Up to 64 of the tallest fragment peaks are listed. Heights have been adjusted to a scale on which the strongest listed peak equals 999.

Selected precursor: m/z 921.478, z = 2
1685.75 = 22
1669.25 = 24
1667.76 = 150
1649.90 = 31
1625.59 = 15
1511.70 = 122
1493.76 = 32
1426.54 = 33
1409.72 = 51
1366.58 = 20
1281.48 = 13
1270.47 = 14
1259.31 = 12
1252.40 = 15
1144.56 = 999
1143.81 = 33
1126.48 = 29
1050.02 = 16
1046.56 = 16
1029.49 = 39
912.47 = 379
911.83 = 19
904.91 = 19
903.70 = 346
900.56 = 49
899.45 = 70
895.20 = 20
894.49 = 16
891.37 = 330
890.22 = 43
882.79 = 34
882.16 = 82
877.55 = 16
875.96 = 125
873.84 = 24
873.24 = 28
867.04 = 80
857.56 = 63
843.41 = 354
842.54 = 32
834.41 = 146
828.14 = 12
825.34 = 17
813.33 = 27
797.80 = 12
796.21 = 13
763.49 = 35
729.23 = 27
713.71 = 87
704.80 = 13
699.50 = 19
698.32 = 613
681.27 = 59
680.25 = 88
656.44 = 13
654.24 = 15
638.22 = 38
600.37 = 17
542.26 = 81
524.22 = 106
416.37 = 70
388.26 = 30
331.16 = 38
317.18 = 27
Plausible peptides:
  (+229.16)-SVPSLC(+57.02)GVDHTERR [high]
Modified residues: a TMT 6/10/11-plex tag on the N-terminus and carbamidomethylation on C6
Chemical formula: C73[13C]4H129N24[15N]O25S
Calculated monoisotopic mass: 1840.9417 Da
Bonds covered: 7 of 13
Protein match: Protein kinase C gamma type (Prkcg, P63318)
Location: 145-158
Organism: Mus musculus
Order not shown by the fragments: P3-S4, L5-V8, H10-E12
Annotated peaks:
| m/z | ion |
|---|---|
| 317.18 | b1 |
| 331.16 | y2 |
| 388.26 | a2 |
| 416.37 | b2 |
| 600.37 | b4 |
| 680.25 | y5-H2O |
| 698.32 | y5 |
| 699.50 | y5 13C |
| 713.71 | y12^2 |
| 763.49 | y13^2 |
| 813.33 | y6 |
| 834.41 | b13^2 |
| 1029.49 | b8 |
| 1126.48 | b9-H2O |
| 1144.56 | b9 |
| 1409.72 | y12-NH3 |
| 1426.54 | y12 |
| 1493.76 | b12-H2O |
| 1511.70 | b12 |
| 1649.90 | b13-H2O |
| 1667.76 | b13 |

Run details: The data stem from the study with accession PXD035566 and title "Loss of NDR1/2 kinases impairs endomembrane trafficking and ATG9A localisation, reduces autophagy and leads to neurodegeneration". Sample source (organism): Mus musculus. Conditions of this sample: strain: C57BL/6J background; material: hippocampus; time: postnatal day 20; extract: total proteome (phospho-enrichment flow-through), high-pH reversed-phase fraction; tmt mix: 5 control and 5 Ndr1/2 double knockout hippocampi; fraction: high-pH fraction 4. The peptides result from digestion with trypsin. Fragmentation by CID; spectra measured on Orbitrap Eclipse. Expect fragment mass errors of up to 0.5 m/z.